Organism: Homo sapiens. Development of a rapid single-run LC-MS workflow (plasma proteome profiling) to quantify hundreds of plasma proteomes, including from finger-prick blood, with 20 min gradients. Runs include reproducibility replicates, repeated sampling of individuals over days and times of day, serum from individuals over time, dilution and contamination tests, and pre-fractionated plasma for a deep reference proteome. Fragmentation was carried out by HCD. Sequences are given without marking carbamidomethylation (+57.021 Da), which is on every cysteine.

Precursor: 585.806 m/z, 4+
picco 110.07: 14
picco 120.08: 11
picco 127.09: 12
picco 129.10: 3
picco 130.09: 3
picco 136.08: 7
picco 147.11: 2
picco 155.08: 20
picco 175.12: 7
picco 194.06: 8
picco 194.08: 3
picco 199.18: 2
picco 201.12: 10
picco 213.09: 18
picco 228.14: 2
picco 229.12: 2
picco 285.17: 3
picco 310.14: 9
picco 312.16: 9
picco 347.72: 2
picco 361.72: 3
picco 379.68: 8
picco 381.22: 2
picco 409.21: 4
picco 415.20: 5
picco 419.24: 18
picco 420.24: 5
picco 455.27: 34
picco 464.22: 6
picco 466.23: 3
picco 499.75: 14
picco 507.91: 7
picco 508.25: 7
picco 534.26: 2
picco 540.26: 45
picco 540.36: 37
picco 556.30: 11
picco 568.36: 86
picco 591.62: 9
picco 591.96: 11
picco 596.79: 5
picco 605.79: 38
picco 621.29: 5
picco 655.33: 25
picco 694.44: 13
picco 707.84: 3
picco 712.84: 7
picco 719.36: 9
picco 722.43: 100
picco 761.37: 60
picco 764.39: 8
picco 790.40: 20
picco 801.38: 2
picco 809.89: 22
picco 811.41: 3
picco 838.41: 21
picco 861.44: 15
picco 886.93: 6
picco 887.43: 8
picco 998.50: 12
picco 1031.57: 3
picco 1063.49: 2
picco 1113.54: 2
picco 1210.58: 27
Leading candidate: RQLGLPGPPDVPDHAAYHPFR
Match probability: 99%
Modified residues: none
Matched intensity: 91%
Protein match: Inter-alpha-trypsin inhibitor heavy chain H4 (ITIH4, Q14624)
Protein positions: 668-688
Residues whose order the peaks leave open: R1-Q2, L3-G4, P19-F20
Peak labels: 175.12 y1+, 419.24 y3+, 556.30 y4+, 719.36 y5+, 790.40 y6+, 861.44 y7+, 998.50 y8+, 499.75 y8++, 1113.54 y9+, 1210.58 y10+, 605.79 y10++, 655.33 y11++, 712.84 y12++, 761.37 y13++, 507.91 y13+++, 809.89 y14++, 540.26 y14+++, 838.41 y15++, 886.93 y16++, 591.62 y16+++, 285.17 b2+, 455.27 b4+, 228.14 b4++, 568.36 b5+, 722.43 b7+, 361.72 b7++, 1031.57 b10+, 596.79 y10-H2O++, 801.38 y14-NH3++, 540.36 a5+, 694.44 a7+, 127.09 PG-CO internal, 155.08 PG internal, 213.09 PD internal, 310.14 PPD internal, 312.16 PDV internal, 409.21 PPDV internal, 464.22 PGPPD internal, 621.29 PPDVPD internal, 110.07 Imm-H, 120.08 Imm-F, 136.08 Imm-Y, 508.25 y13+++ isotope, 591.96 y16+++ isotope, 887.43 y16++ isotope